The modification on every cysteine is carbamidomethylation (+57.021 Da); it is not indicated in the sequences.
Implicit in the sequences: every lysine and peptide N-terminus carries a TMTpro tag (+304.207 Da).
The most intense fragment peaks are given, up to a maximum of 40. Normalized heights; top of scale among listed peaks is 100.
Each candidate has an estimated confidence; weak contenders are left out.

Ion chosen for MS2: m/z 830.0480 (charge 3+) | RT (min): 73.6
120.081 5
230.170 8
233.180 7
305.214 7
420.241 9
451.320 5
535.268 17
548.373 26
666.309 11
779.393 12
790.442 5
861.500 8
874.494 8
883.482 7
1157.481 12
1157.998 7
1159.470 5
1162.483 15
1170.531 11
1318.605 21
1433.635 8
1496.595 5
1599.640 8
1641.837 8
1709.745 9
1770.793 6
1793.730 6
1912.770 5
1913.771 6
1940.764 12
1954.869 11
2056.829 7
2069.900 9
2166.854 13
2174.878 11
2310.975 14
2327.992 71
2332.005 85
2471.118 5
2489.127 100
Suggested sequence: unidentified
Observed mass: 2487.122 Da

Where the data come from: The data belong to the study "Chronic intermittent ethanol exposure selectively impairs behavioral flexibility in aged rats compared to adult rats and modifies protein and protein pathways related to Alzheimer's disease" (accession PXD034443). Organism of origin: Rattus norvegicus. Conditions of this sample: material: hippocampus; time: aged (70 weeks old at start); tmt mix: ethanol gavage and water gavage rats; fraction: 11. Digestion was done with trypsin. What were the spectra measured on? Q Exactive HF.